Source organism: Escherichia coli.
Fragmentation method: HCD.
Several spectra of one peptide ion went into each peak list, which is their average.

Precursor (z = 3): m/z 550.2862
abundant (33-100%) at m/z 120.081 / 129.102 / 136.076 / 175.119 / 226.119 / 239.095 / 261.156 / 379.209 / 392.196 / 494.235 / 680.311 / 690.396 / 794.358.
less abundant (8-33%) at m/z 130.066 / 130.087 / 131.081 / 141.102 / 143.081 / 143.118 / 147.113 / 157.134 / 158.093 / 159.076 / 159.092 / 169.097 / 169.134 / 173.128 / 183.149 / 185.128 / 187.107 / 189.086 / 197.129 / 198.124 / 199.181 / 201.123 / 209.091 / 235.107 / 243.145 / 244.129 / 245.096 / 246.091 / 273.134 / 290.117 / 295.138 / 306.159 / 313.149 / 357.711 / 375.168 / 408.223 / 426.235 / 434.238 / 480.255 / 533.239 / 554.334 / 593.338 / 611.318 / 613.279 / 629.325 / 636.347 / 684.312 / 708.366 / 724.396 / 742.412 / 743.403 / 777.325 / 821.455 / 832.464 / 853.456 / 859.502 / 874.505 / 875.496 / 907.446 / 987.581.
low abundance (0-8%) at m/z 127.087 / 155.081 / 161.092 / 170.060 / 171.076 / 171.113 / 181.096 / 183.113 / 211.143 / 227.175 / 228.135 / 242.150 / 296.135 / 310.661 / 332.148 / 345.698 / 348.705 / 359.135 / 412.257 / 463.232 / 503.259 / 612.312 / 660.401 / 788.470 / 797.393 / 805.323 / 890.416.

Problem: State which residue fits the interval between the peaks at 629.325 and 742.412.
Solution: It works out to 113.087, which fits leucine or isoleucine (L/I) (residue mass 113.084).

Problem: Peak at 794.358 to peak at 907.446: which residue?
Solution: The gap is 113.088, which matches leucine or isoleucine (L/I), residue mass 113.084.

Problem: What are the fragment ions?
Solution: 175.119 (y1 +R), 379.209 (y3 +GF), 494.235 (y4 +D), 680.311 (y5 +W), 794.358 (y6 +N), 907.446 (y7 +I), 189.086 (b2 +ST), 159.092 (b3(2+) +K), 629.325 (b6 +PQS), 742.412 (b7 +L), 158.093 (y1-NH3), 332.148 (y5-NH3(2+)), 777.325 (y6-NH3), 890.416 (y7-NH3), 171.076 (b2-H2O), 611.318 (b6-H2O), 306.159 (b6-H2O(2+)), 724.396 (b7-H2O), 161.092 (a2), 295.138 (internal PQS-H2O), 313.149 (internal PQS), 359.135 (internal WDG), 426.235 (internal PQSL), 120.081 (F immonium), 612.312 (b6-H2O+i), 743.403 (b7+i)

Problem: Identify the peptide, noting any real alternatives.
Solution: STKPQSLINWDGFR
P(correct): 99%

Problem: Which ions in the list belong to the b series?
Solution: b2, b3, b6 and b7.

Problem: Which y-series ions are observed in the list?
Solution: y1, y3, y4, y5, y6 and y7.

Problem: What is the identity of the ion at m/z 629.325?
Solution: You are looking at b6 at m/z 629.325, which corresponds to the first 6 residues (STKPQS), charge 1+.

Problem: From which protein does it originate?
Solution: 2',3'-cyclic-nucleotide 2'-phosphodiesterase/3'-nucleotidase (cpdB, P08331), residues 472 to 485.